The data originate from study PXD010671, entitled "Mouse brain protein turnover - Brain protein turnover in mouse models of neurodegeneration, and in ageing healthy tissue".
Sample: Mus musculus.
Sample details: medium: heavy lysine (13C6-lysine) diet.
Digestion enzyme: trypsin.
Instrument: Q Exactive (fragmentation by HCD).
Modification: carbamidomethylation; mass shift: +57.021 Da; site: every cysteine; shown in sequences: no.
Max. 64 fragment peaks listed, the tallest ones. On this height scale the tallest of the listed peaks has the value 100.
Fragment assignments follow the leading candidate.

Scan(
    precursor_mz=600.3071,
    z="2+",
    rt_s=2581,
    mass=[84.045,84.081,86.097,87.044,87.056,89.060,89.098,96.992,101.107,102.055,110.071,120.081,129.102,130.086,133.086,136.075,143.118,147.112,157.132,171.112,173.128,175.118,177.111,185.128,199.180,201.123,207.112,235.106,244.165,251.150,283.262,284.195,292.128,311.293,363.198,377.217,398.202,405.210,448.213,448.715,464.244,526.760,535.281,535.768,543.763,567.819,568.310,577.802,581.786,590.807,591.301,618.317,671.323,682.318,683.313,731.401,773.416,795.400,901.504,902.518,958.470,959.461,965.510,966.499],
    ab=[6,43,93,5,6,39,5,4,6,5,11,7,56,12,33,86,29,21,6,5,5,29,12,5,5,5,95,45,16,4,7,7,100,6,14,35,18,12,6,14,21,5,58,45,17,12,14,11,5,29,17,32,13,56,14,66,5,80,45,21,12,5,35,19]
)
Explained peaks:
imm(L/I)	86.097
imm(Y)	136.075
internal GI-CO	143.118
internal GI	171.112
y1	175.118
a2	207.112
b2	235.106
internal GIL	284.195
b3	292.128
y3	363.198
a4	377.217
y7++	398.202
b4	405.210
y4	464.244
y5	535.281
precursor-CH4SO++	568.310
precursor-H2O++	591.301
y6-CH4SO	618.317
y6	682.318
y7-CH4SO	731.401
b8-CH4SO	773.416
y7	795.400
y9-CH4SO	901.504
y9	965.510
Sequences that fit:
- AYGILM(+15.99)ATTSR, 99%
Theoretical neutral mass: 1198.6016 Da
Precursor mass error: -1.6 ppm
Share of listed intensity explained: 64%
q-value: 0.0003
Protein: Neurexin-1 (Nrxn1, Q9CS84)
Species: Mus musculus
Precursor neutral mass: 1198.600 Da
Stretches of unproven order: A1-Y2, T9-S10